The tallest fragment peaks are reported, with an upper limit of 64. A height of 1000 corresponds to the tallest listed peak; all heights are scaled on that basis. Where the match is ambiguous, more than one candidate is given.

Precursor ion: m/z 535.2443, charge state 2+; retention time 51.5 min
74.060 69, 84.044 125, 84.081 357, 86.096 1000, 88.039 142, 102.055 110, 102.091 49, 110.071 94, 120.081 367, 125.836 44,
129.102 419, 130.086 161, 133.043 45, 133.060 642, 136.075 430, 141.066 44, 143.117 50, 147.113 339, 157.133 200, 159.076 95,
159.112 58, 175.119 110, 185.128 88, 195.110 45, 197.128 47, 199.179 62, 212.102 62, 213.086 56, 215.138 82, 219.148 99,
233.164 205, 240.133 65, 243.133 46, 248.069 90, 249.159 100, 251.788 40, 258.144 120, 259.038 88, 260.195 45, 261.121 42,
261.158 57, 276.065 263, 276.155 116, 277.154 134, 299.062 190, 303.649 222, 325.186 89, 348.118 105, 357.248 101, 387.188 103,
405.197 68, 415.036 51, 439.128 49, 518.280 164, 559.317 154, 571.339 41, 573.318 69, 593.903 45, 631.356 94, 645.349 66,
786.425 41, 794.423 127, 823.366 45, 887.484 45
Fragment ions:
84.044 immonium E-H2O
84.081 immonium K-NH3
86.096 immonium L/I
88.039 a1
102.055 immonium E
129.102 y1-H2O
130.086 y1-NH3
133.043 immonium C(cam)
136.075 immonium Y
147.113 y1
248.069 a2
258.144 y2-H2O
276.065 b2
276.155 y2
387.188 y3-H2O
405.197 y3
439.128 b3
518.280 y4
631.356 y5
794.423 y6
Top hit: DC(+57.02)YLLEEK (secure)
Modifications: carbamidomethylation on C2
Theoretical neutral mass: 1068.4798 Da
Mass error: -5.3 ppm
Bond coverage: 6 of 7
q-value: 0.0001
Protein's organism: Homo sapiens
Residues whose order the peaks leave open: D1-C2

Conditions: The study covers Caenorhabditis elegans and Homo sapiens. The proteins had been digested by trypsin. Fragmentation was carried out by HCD, with Q Exactive HF as the instrument.